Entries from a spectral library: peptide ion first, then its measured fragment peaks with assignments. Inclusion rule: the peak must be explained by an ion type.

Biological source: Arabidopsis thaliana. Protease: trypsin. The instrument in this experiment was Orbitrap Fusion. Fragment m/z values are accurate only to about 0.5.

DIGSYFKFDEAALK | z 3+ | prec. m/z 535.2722
120.25 (9) F immonium
129.11 (20) y1-18
136.12 (21) Y immonium
147.17 (14) y1
201.13 (100) a2
229.18 (9) b2
260.17 (11) y2
286.12 (5) b3
331.23 (8) y3
531.35 (7) y5
646.28 (5) y6
660.00 (6) y11^2+
688.44 (24) y12^2+
793.42 (21) y7
794.50 (7) y7 isotope
921.50 (10) y8
922.43 (6) y8 isotope
1068.57 (4) y9
P(correct): 0.99